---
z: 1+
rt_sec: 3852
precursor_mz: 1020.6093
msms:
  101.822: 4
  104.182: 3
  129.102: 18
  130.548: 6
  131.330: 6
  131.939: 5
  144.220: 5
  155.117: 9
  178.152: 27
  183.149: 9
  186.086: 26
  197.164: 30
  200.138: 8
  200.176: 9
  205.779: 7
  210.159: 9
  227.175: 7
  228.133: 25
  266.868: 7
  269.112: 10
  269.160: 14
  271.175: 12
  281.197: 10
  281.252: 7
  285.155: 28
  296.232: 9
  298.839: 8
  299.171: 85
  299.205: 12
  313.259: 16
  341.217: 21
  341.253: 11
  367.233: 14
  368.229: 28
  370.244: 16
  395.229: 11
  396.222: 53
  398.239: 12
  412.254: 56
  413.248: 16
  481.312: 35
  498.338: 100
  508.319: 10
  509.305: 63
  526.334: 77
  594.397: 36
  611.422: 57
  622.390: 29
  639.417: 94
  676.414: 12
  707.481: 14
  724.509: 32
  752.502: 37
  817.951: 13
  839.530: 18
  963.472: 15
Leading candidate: KVANIILSY (confidence 99%)
Modifications: none | Formula: C48H81N11O13 | Precursor mass error: +0.5 ppm | Bonds covered: 6 of 8 | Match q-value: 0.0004 | From protein: Spatacsin (SPG11, Q96JI7) | Protein's organism: Homo sapiens | Observed mass: 1019.602 Da | Residues whose order the peaks leave open: K1-A3
Labelled peaks: {"200.176": "a2", "269.112": "y2", "285.155": "int VAN", "299.171": "int ANI", "299.205": "b3", "341.217": "int NII", "396.222": "b4-17", "398.239": "int VANI", "412.254": "int ANII", "413.248": "b4", "498.338": "a5", "508.319": "b5-18", "509.305": "b5-17", "526.334": "b5", "611.422": "a6", "622.390": "b6-17", "639.417": "b6", "724.509": "a7", "752.502": "b7", "839.530": "b8"}

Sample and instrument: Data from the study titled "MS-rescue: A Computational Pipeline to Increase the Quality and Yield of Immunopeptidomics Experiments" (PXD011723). Sample from Homo sapiens. Take into account that no protease digestion was applied to these peptides. Instrument = Orbitrap Fusion Lumos.